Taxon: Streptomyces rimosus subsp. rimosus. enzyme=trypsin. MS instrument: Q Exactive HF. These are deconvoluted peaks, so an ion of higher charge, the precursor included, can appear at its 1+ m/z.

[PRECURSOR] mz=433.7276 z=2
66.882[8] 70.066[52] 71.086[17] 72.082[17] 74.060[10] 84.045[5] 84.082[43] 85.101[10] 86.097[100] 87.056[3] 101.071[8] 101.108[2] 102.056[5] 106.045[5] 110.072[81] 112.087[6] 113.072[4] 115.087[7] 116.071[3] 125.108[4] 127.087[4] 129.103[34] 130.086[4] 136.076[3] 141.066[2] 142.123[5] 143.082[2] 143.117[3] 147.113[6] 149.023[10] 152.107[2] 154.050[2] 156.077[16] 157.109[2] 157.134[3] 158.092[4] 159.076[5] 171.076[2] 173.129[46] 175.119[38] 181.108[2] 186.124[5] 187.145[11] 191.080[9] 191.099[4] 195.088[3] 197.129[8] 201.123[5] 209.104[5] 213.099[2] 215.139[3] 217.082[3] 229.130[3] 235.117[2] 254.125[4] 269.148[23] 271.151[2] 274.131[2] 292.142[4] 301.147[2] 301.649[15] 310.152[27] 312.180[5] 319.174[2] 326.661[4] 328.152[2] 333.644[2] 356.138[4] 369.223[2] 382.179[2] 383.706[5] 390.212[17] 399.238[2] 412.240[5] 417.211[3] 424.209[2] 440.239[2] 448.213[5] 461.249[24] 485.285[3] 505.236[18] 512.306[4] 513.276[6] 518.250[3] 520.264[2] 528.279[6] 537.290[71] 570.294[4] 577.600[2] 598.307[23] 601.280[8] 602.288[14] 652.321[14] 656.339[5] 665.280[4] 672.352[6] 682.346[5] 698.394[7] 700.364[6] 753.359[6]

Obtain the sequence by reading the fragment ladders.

The precursor's neutral mass is 865.441 Da, given m/z 433.7276 and charge 2+.

y ladder as read from the C-terminus, with water plus a proton (19.018) as the base:
y1 175.119: +156.101 = R
y2 312.180: +137.061 = H
y3 440.239: +128.059 = Q
y4 537.290: +97.051 = P
y5 652.321: +115.031 = D
y6 753.359: +101.038 = T
What is left from the last y ion to MH+: 113.09 = L/I

Answer: the peptide is LTDPQHR, with calculated mass 865.441 Da. The masses do not tell L from I, so that choice is not read from the ladders.

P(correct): 99%
Peak annotations: 70.07 -> P immonium, 74.06 -> T immonium, 84.05 -> Q-17 immonium, 86.10 -> L/I immonium, 101.07 -> Q immonium, 110.07 -> H immonium, 112.09 -> R-17 immonium, 157.11 -> y1-18, 158.09 -> y1-17, 175.12 -> y1, 187.15 -> a2, 197.13 -> b2-18, 215.14 -> b2, 217.08 -> internal TD, 269.15 -> y4^2, 312.18 -> y2, 326.66 -> y5^2, 440.24 -> y3, 520.26 -> y4-17, 537.29 -> y4, 652.32 -> y5, 753.36 -> y6